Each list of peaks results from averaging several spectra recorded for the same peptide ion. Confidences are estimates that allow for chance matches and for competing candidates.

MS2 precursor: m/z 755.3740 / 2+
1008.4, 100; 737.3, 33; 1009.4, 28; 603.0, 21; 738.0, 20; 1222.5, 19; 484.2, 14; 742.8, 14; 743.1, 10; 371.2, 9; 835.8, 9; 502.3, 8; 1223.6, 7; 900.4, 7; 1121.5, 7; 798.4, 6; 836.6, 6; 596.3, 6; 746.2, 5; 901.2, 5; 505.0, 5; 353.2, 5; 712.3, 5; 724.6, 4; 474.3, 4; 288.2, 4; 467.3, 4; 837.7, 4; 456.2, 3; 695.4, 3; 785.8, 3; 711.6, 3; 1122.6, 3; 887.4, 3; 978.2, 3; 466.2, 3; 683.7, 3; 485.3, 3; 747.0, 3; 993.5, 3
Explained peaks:
b(2)+	288.2
b(3)-H2O+	371.2
y(7)++	456.2
y(3)+	467.3
a(4)+	474.3
b(4)-H2O+	484.2
b(4)-H2O+ M+1	485.3
b(4)+	502.3
y(4)+	596.3
y(10)-H2O++	603.0
y(5)+	695.4
b(6)+	712.3
y(8)+	1008.4
y(8)+ M+1	1009.4
y(9)+	1121.5
y(9)+ M+1	1122.6
y(10)+	1222.5
y(10)+ M+1	1223.6
Peptide candidates:
* WTTLPICVEYER	very high
Mods: none
Theoretical neutral mass: 1508.7334 Da

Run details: The sample under study is from Rattus norvegicus. Peptide fragmentation: CID. Fragments were measured at unit resolution, so match them within 0.5 m/z.